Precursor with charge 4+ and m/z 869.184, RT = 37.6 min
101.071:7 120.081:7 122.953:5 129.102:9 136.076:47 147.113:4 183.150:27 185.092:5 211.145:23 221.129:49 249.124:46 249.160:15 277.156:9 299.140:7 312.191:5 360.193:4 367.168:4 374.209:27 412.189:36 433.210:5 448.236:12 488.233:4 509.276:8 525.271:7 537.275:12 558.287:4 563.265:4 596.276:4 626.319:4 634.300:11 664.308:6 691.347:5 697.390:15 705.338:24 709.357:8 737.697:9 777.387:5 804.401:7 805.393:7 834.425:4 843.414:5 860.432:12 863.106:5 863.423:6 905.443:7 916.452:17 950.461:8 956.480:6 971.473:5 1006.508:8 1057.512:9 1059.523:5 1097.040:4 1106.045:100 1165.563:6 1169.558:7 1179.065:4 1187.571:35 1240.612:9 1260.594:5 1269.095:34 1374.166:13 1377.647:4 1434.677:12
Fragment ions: 448.236 [y4] | 563.265 [y5] | 634.300 [y6] | 705.338 [y7] | 804.401 [y8] | 905.443 [y9] | 1006.508 [y10] | 1169.558 [y11] | 1240.612 [y12] | 1377.647 [y13] | 1434.677 [y14] | 956.480 [y18++] | 1057.512 [y20++] | 1106.045 [y21++] | 737.697 [y21+++] | 1187.571 [y22++] | 1269.095 [y23++] | 1374.166 [y25++] | 916.452 [y25+++] | 249.124 [b2] | 412.189 [b3] | 525.271 [b4] | 626.319 [b5] | 1097.040 [y21-H2O++] | 1179.065 [y22-NH3++] | 1260.594 [y23-NH3++] | 709.357 [b6-H2O] | 221.129 [a2] | 183.150 [internal PI-CO] | 185.092 [internal PS] | 211.145 [internal PI] | 249.160 [internal YI-CO] | 277.156 [internal YI] | 312.191 [internal TPI] | 374.209 [internal PIY] | 537.275 [internal PIYY] | 664.308 [internal PSDNLH] | 120.081 [F immonium] | 136.076 [Y immonium]
Sequences that fit: {"TFYITTPIYYPSDNLHIGHAYTTVAADAMAR": "99%"}
Mods: none
Intensity explained: 81%

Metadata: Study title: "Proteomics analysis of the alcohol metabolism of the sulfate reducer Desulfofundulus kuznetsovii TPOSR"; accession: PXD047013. Sample: Desulfofundulus sp. TPOSR. Sample conditions: strain: TPOSR (DSM 110707); genome: GCF_011393055.1; material: cells; treatment: lactate (20 mM) as electron donor; time: mid-exponential phase. The proteins were cleaved with trypsin. Measured on Orbitrap Exploris 480 (HCD).